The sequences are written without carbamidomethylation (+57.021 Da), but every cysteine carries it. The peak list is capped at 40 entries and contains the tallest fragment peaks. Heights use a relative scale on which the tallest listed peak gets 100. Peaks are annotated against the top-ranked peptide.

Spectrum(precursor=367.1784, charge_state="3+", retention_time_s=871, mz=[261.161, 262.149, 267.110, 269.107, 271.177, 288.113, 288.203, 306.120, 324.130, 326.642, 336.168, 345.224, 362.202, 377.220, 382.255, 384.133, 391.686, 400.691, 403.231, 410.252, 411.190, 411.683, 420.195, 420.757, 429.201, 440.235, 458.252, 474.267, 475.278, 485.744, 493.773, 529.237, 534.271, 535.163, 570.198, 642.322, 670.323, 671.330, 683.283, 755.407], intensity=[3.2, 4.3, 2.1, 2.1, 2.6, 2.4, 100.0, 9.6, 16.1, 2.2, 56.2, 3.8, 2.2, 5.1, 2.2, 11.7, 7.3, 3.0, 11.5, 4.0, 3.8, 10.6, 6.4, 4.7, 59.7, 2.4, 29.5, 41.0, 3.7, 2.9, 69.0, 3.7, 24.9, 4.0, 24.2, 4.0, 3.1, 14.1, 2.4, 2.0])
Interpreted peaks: 288.20: y2 +IR; 403.23: y3 +D; 534.27: y4 +M; 671.33: y5 +H; 336.17: y5(2+); 400.69: y6(2+) +E; 485.74: y8(2+) +IG; 429.20: b4; 271.18: y2-17; 391.69: y6-18(2+); 420.20: y7-18(2+); 411.19: b4-18; 267.11: internal-EH; 269.11: internal-HM; 306.12: internal-GEH-18; 324.13: internal-GEH; 384.13: internal-HMD
Possible peptides: {"EIGEHMDIR": 0.99}
Modifications: none | Monoisotopic mass: 1098.5128 Da | Mass error: +0.5 ppm | Intensity explained: 59% | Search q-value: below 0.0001 | Protein: LexA repressor (lexA, Q1D406) | Order taken from the database: I2-G3, I8-R9

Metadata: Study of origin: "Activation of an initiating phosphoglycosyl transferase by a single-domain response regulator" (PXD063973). The sample was obtained from Myxococcus xanthus DK 1622. Experimental condition: strain: DK1622 background; material: cells. Cleavage enzyme: trypsin. Acquisition details: instrument Orbitrap Exploris 480, fragmentation HCD.